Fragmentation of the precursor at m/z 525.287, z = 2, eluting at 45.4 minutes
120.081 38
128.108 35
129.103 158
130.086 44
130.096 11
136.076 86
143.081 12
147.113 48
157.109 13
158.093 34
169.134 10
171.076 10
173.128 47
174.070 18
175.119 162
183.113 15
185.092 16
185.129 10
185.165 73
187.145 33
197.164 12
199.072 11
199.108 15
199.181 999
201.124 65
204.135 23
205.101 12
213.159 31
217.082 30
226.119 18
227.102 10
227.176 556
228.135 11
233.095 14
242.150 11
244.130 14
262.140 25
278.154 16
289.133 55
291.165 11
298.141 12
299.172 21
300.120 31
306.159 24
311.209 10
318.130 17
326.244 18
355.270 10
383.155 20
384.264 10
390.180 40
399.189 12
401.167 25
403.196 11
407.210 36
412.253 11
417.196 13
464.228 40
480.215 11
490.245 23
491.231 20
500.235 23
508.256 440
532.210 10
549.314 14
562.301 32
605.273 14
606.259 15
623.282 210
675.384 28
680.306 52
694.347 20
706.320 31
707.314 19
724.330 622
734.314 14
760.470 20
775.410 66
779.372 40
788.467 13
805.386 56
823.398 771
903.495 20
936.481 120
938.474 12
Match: LLVTDTTMR, firm, 99%
Theoretical neutral mass: 1048.5587 Da; Cleavages seen: 8 of 8; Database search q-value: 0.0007; Precursor neutral mass: 1048.559 Da
Identified fragments:
m/z 157.109: y1-H2O
m/z 158.093: y1-NH3
m/z 173.128: internal-VT-CO
m/z 175.119: y1
m/z 183.113: internal-VT-H2O
m/z 185.165: internal-LV-CO
m/z 199.072: internal-TD-H2O
m/z 199.181: a2
m/z 201.124: internal-VT
m/z 205.101: internal-TM-CO
m/z 213.159: internal-LV
m/z 217.082: internal-TD
m/z 227.176: b2
m/z 233.095: internal-TM
m/z 289.133: y2-NH3
m/z 300.120: internal-TDT-H2O
m/z 306.159: y2
m/z 318.130: internal-TDT
m/z 326.244: b3
m/z 390.180: y3-NH3
m/z 403.196: y7-H2O^2
m/z 407.210: y3
m/z 417.196: internal-VTDT
m/z 490.245: y4-H2O
m/z 491.231: y4-NH3
m/z 508.256: y4
m/z 605.273: y5-H2O
m/z 606.259: y5-NH3
m/z 623.282: y5
m/z 706.320: y6-H2O
m/z 724.330: y6
m/z 805.386: y7-H2O
m/z 823.398: y7
m/z 936.481: y8

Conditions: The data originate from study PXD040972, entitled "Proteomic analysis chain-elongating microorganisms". Experimental condition: organism: Clostridium kluyveri-dominated enrichment culture; material: cell pellet; medium: mineral medium. The proteins underwent trypsin digestion. MS/MS on Q Exactive, fragmentation by HCD.